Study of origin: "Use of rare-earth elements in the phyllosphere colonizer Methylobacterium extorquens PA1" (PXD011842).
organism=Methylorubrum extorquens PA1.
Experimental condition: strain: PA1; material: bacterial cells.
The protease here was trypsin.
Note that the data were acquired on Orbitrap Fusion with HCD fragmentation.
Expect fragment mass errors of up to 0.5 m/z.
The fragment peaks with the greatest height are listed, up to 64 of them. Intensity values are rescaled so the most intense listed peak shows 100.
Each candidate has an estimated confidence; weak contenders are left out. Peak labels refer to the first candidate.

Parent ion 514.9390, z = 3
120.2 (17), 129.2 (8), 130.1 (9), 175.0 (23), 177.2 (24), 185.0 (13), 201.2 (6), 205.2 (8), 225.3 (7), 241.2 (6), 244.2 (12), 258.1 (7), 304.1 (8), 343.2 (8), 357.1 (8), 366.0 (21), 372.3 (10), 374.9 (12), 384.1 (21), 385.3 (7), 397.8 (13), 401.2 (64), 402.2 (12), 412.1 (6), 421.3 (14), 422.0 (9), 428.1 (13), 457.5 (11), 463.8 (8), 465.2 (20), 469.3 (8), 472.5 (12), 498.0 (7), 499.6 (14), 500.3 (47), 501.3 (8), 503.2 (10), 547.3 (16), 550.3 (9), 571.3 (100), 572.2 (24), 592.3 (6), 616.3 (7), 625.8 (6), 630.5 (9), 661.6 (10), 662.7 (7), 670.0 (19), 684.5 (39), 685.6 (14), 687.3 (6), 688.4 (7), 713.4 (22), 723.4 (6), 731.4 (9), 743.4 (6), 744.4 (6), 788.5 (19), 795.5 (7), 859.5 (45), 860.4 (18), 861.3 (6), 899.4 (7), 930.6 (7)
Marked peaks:
175.0 → y(1) +R
304.1 → y(2) +E
401.2 → y(3) +P
201.2 → y(3)(2+)
500.3 → y(4) +V
571.3 → y(5) +A
684.5 → y(6) +I
899.4 → y(8) +SQ
670.0 → y(12)(2+)
743.4 → y(13)(2+) +F
205.2 → b(2) +GF
731.4 → b(7)
859.5 → b(8) +Q
795.5 → y(7)-17
397.8 → y(7)-18(2+)
258.1 → b(3)-18
713.4 → b(7)-18
421.3 → b(8)-18(2+)
177.2 → a(2)
616.3 → a(6)
547.3 → b(5) or y(10)-18(2+)
120.2 → immonium F
402.2 → y(3)+i
501.3 → y(4)+i
572.2 → y(5)+i
685.6 → y(6)+i
860.4 → b(8)+i
Candidate: GFARDPSQIAVPER
Match probability: 99%
Explained intensity: 62%
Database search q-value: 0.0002
From protein: Ribonuclease D (rnd, A0A2N9AQ72)
Protein positions: 283-296
Organism: Methylorubrum extorquens
Neutral mass: 1541.795 Da
Order not shown by the fragments: A3-P6